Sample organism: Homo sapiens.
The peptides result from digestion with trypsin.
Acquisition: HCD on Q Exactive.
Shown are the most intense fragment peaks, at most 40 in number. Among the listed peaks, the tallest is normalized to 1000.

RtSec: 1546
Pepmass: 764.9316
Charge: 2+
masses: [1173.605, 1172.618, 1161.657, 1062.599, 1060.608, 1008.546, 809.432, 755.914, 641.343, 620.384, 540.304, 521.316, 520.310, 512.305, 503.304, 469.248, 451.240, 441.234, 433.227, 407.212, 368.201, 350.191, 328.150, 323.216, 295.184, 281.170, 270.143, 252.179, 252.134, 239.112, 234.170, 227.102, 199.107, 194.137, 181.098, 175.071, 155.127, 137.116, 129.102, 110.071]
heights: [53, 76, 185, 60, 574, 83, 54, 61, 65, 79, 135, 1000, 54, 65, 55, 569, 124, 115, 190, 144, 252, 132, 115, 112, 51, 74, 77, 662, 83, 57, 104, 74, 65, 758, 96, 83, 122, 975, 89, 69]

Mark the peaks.
155.127 y1 | 252.179 y2 | 323.216 y3 | 521.316 y5 | 620.384 y6 | 1060.608 y10 | 1161.657 y11 | 175.071 b2 | 368.201 b4 | 469.248 b5 | 1008.546 b10 | 137.116 y1-H2O | 234.170 y2-H2O | 503.304 y5-H2O | 350.191 b4-H2O | 451.240 b5-H2O | 181.098 TP-H2O internal | 194.137 GK(+8) internal | 199.107 TP internal | 227.102 PE internal | 252.134 PTA-H2O internal | 270.143 PTA internal | 281.170 SGK(+8) internal | 295.184 GK(+8)T internal | 328.150 TPE internal | 441.234 PETL internal | 540.304 PETLV internal

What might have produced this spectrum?
#1 SSGK(+8)TPETLVPTAPK(+8) [0.99]

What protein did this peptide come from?
Mediator of DNA damage checkpoint protein 1 (MDC1, Q14676), residues 1399 to 1413.

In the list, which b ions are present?
b2, b4, b5 and b10.

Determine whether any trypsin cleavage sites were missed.
It has none.

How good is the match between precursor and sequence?
+0.5 ppm, based on a calculated m/z of 764.9312.